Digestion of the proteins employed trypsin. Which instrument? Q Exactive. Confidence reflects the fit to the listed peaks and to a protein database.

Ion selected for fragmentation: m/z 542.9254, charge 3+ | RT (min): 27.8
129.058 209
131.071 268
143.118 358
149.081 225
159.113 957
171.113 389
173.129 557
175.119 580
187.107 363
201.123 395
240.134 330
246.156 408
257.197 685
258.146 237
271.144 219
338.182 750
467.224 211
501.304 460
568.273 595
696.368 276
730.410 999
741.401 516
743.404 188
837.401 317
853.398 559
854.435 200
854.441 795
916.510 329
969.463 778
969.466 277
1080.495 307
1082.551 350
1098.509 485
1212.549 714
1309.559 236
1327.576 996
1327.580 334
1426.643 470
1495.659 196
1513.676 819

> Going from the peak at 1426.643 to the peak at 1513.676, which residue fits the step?
A difference of 87.033 is observed; it matches serine (S), residue mass 87.032.

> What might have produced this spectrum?
ISVDNEDGTKTEYR (99%)

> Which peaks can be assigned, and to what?
175.119	y1 +R
338.182	y2 +Y
467.224	y3 +E
568.273	y4 +T
696.368	y5 +K
854.435	y7 +GT
969.463	y8 +D
1098.509	y9 +E
1212.549	y10 +N
1327.576	y11 +D
1426.643	y12 +V
1513.676	y13 +S
201.123	b2 +IS
1080.495	y9-18
1309.559	y11-18
1495.659	y13-18
173.129	a2
159.113	internal SV-28
187.107	internal SV

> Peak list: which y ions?
y1, y2, y3, y4, y5, y7, y8, y9, y10, y11, y12 and y13.